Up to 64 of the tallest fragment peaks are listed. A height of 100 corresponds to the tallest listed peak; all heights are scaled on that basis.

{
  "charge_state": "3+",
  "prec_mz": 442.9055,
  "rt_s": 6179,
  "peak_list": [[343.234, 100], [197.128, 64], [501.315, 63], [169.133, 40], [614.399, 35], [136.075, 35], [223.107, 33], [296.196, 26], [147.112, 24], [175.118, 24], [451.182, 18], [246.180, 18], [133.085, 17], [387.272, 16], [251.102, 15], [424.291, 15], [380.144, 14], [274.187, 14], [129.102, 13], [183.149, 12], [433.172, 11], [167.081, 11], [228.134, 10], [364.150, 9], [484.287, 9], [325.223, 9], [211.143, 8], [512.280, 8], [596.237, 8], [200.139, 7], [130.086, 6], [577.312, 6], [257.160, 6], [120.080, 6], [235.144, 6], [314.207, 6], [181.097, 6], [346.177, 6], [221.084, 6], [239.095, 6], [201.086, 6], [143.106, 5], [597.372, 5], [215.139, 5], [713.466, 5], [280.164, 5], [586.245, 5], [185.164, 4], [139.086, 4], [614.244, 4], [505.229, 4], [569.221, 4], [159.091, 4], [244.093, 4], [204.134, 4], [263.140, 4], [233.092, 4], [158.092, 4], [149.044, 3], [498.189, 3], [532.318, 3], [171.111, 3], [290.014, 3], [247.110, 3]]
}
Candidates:
- SYEAYVLNIVR	0.99
Molecular formula: C61H95N15O18
Precursor error: -2.5 ppm
Explained intensity: 39%
Backbone bonds with an ion: 9 of 10
Protein: Sodium/potassium-transporting ATPase subunit beta-1 (ATP1B1, P05026)
Position in protein: 97-107
Observed mass: 1325.695 Da
Fragment matches: [(136.075, "imm. Y"), (158.092, "y1-NH3+"), (175.118, "y1+"), (223.107, "a2+"), (233.092, "b2-H2O+"), (251.102, "b2+"), (257.160, "y2-NH3+"), (274.187, "y2+"), (364.150, "internal-YEA"), (380.144, "b3+"), (387.272, "y3+"), (433.172, "b4-H2O+"), (451.182, "b4+"), (484.287, "y4-NH3+"), (501.315, "y4+"), (596.237, "b5-H2O+"), (597.372, "y5-NH3+"), (614.244, "b5+"), (614.399, "y5+"), (713.466, "y6+")]

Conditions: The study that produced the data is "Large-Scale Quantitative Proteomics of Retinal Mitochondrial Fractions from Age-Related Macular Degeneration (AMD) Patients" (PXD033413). Material from Homo sapiens was analysed. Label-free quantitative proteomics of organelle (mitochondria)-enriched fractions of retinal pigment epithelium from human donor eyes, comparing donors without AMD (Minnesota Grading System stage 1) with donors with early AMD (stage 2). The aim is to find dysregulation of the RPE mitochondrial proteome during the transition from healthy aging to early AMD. The sample: material: retinal pigment epithelium, organelle-enriched fraction; clinical group: early AMD (Minnesota Grading System stage 2). Digested with trypsin. The experiment used Orbitrap Fusion Lumos as its mass spectrometer.